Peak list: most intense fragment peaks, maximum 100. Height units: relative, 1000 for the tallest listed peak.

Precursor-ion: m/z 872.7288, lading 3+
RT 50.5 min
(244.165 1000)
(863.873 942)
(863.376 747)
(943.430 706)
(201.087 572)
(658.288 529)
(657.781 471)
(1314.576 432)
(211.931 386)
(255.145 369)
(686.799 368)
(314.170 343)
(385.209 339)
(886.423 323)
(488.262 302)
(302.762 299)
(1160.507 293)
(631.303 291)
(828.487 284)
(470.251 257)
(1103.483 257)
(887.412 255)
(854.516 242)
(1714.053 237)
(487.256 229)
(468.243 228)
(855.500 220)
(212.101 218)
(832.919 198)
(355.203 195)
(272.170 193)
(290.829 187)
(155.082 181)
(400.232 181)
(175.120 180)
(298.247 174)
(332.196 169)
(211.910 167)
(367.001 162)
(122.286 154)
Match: AELAYTLEPAGEGPGGC[Carbamidomethyl]GPGTEEEPK
Conf.: 90%
Mods: carbamidomethylation on C17; Monoisotopic mass: 2615.1697 Da; Error: -2.0 ppm; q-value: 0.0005; Precursor neutral mass: 2615.165 Da; Residues whose order the peaks leave open: A1-E2, Y5-E8, P9-G13, P14-G15, P19-T21, P25-K26
Fragment ions: 244.165 = y(2), 631.303 = y(5), 886.423 = y(8), 943.430 = y(9), 1103.483 = y(10), 1160.507 = y(11), 1314.576 = y(13), 657.781 = y(13)^2, 863.376 = y(18)^2, 201.087 = b(2), 314.170 = b(3), 385.209 = b(4), 355.203 = y(3)-H2O, 155.082 = internal-GP, 658.288 = y(13)^2 13C, 863.873 = y(18)^2 13C

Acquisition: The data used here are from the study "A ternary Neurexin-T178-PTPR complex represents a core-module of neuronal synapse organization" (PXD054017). Species listed for the study: Mus musculus and Rattus norvegicus. Multi-epitope affinity purifications with many antibodies against synaptic proteins, using solubilized mouse brain membranes, were analysed by label-free MS to map trans-synaptic protein networks; IgG and target-knockout APs serve as negative controls. Knockdown of the tetraspanin T178B in cultured neurons tested its role in the Neurexin-T178-PTPR core module. The sample: genotype: T178B knockdown (shRNA); treatment: affinity purification with anti-PTPRS; method: Q Exactive HF-X, HCD top25. The enzyme used for digestion was trypsin.